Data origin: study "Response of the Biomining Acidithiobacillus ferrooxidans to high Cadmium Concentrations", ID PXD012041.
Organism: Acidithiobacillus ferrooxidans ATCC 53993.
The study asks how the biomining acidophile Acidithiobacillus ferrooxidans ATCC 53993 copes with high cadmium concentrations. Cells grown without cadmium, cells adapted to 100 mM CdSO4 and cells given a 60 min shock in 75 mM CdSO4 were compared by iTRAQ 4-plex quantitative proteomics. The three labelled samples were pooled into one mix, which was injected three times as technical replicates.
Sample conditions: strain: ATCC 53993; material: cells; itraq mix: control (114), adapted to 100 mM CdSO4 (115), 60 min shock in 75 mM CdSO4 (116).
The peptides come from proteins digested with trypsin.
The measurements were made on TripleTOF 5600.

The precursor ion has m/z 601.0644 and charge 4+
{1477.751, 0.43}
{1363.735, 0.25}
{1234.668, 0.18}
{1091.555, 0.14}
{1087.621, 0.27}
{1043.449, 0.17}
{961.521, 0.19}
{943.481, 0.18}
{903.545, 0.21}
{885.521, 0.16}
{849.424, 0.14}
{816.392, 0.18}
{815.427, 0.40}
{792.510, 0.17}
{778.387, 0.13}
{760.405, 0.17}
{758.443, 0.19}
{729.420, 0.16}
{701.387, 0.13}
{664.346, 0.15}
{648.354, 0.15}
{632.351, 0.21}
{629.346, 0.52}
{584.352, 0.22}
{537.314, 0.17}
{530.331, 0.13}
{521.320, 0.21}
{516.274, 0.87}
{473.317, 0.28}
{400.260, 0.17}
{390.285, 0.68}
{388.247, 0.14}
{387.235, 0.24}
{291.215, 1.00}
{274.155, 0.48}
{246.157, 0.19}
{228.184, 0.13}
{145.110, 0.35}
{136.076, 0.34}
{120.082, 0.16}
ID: (itraq4)-EIELADK(itraq4)FENM(ox)GAQMVK(itraq4), probability 80% or (itraq4)-EIELADK(itraq4)FENMGAQM(ox)VK(itraq4), probability 20%
Protein: Chaperonin GroEL (groEL, B5EN19); Protein positions: 59-75; Species: Acidithiobacillus ferrooxidans; Measured neutral mass: 2400.228 Da
Peaks accounted for (top candidate): 291.215 -> y1; 390.285 -> y2; 521.320 -> y3; 943.481 -> y14²⁺; 274.155 -> b1; 387.235 -> b2; 516.274 -> b3; 815.427 -> b6; 1087.621 -> b7; 1234.668 -> b8; 1363.735 -> b9; 1477.751 -> b10; 632.351 -> y4-NH3; 760.405 -> y6-NH3; 246.157 -> a1; 120.082 -> Imm-F; 145.110 -> whole tag